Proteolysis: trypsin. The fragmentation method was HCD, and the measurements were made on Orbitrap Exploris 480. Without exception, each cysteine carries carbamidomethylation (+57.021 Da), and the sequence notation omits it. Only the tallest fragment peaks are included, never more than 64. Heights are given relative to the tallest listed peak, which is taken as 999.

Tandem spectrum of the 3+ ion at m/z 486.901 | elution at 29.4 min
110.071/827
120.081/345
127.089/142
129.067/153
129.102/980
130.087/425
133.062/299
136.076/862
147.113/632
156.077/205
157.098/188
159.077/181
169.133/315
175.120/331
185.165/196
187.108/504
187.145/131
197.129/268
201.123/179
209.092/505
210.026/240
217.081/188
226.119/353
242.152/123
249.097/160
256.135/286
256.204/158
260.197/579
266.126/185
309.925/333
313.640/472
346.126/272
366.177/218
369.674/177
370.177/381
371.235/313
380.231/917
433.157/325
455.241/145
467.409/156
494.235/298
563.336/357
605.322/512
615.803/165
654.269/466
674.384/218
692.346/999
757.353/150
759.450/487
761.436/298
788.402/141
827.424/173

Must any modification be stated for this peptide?
Negative.

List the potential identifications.
VEHQCLSSEELK - high

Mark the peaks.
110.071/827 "immonium H"
120.081/345 "none"
127.089/142 "none"
129.067/153 "none"
129.102/980 "y(1)-H2O+"
130.087/425 "y(1)-NH3+"
133.062/299 "none"
136.076/862 "none"
147.113/632 "y(1)+"
156.077/205 "none"
157.098/188 "none"
159.077/181 "none"
169.133/315 "none"
175.120/331 "none"
185.165/196 "none"
187.108/504 "none"
187.145/131 "none"
197.129/268 "none"
201.123/179 "a(2)+"
209.092/505 "none"
210.026/240 "none"
217.081/188 "none"
226.119/353 "none"
242.152/123 "none"
249.097/160 "none"
256.135/286 "none"
256.204/158 "none"
260.197/579 "y(2)+"
266.126/185 "none"
309.925/333 "none"
313.640/472 "none"
346.126/272 "internal SEE"
366.177/218 "b(3)+"
369.674/177 "none"
370.177/381 "none"
371.235/313 "y(3)-H2O+"
380.231/917 "none"
433.157/325 "internal SSEE"
455.241/145 "none"
467.409/156 "none"
494.235/298 "b(4)+"
563.336/357 "none"
605.322/512 "y(5)+"
615.803/165 "y(10)++"
654.269/466 "b(5)+"
674.384/218 "none"
692.346/999 "y(6)+"
757.353/150 "none"
759.450/487 "none"
761.436/298 "none"
788.402/141 "y(7)-NH3+"
827.424/173 "none"